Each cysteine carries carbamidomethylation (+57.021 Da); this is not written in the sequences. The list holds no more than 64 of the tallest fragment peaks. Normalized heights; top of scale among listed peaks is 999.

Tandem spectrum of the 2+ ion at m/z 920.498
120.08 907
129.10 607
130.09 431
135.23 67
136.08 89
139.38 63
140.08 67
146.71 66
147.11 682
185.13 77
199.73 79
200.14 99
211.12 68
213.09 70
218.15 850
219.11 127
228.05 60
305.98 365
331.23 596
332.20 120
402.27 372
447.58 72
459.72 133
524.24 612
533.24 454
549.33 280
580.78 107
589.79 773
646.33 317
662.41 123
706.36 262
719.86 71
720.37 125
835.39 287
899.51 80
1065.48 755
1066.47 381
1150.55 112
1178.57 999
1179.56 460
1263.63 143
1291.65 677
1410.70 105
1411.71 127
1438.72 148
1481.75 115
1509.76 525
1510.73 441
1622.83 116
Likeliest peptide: ARESYVETELIFALAK [more likely than not, 70%]; or GRESYIETELIFALAK [less likely, 20%]
The fragments do not clearly separate these candidates.
Observed mass: 1838.981 Da
Labelled peaks, taking the likeliest candidate: 120.08 (imm. F), 129.10 (y1-H2O), 130.09 (y1-NH3), 136.08 (imm. Y), 147.11 (y1), 185.13 (internal AL), 200.14 (y2-H2O), 211.12 (b2-NH3), 218.15 (y2), 219.11 (internal FA), 331.23 (y3), 332.20 (internal IFA), 402.27 (y4), 459.72 (b8-H2O++), 524.24 (b9-H2O++), 533.24 (b9++), 549.33 (y5), 580.78 (b10-H2O++), 589.79 (b10++), 646.33 (b11++), 662.41 (y6), 706.36 (b6), 719.86 (b12++), 835.39 (b7), 1065.48 (b9), 1178.57 (b10), 1291.65 (b11), 1438.72 (b12), 1481.75 (a13), 1509.76 (b13), 1622.83 (b14)

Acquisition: The sample derives from Homo sapiens. Proteins were subjected to digestion with trypsin. Instrument = Q Exactive HF.